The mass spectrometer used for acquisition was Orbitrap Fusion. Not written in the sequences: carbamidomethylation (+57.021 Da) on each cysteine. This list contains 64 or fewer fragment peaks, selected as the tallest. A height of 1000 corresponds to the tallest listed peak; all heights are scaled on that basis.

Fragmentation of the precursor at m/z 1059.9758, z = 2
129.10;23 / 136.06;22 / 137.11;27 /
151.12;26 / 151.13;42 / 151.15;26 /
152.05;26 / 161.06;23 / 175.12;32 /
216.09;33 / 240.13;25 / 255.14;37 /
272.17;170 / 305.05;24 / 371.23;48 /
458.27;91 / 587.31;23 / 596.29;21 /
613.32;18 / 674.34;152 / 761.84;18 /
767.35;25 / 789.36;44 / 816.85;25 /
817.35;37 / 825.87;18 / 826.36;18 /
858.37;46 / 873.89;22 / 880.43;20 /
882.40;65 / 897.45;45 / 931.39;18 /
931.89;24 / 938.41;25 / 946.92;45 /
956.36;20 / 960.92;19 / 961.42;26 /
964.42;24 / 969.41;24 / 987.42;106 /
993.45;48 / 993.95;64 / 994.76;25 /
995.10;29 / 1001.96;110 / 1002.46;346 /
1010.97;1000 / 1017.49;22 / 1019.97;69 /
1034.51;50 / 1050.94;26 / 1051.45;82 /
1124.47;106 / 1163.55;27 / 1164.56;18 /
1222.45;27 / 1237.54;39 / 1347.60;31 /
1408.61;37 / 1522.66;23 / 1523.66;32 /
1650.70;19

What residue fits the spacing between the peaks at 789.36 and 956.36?
Delta = 167.00; match: serine (S) with phosphorylation (residue mass 167.00).

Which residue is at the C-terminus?
Arginine (R)

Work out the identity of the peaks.
175.12 -> y1+ +R; 272.17 -> y2+ +P; 458.27 -> y4+ +SV; 587.31 -> y5+ +E; 674.34 -> y6+ +S; 789.36 -> y7+ +D; 956.36 -> y8+ +S(ph); 1222.45 -> y10+ +HE; 931.39 -> y16++; 371.23 -> b3+ +KEI; 613.32 -> b5+ +QN; 897.45 -> b8+ +GNL; 1034.51 -> b9+ +H; 1163.55 -> b10+ +E; 255.14 -> y2-NH3+; 858.37 -> y8-H3PO4+; 987.42 -> y9-H3PO4+; 1124.47 -> y10-H3PO4+; 1237.54 -> y11-H3PO4+; 1408.61 -> y13-H3PO4+; 1522.66 -> y14-H3PO4+; 761.84 -> y14-H3PO4++; 882.40 -> y16-H3PO4++; 946.92 -> y17-H3PO4++; 240.13 -> b2-H2O+; 596.29 -> b5-NH3+; 767.35 -> b7-NH3+; 880.43 -> b8-NH3+; 1017.49 -> b9-NH3+; 1347.60 -> b12-H3PO4+; 1650.70 -> b15-H3PO4+; 825.87 -> b15-H3PO4++; 1010.97 -> p-H3PO4++; 1050.94 -> p-H2O++; 1051.45 -> p-NH3++; 826.36 -> b15-H3PO4++ isotope; 931.89 -> y16++ isotope; 1164.56 -> b10+ isotope; 1523.66 -> y14-H3PO4+ isotope

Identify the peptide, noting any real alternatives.
KEIQNGNLHES(ph)DSESVPR (high, 99%)

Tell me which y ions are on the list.
y1, y2, y4, y5, y6, y7, y8, y10 and y16.

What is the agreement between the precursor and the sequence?
We calculate m/z 1059.9762, so the error is -0.4 ppm.

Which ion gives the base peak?
m/z: 1010.97 | Ion: p-H3PO4++ | Description: the whole peptide after loss of phosphoric acid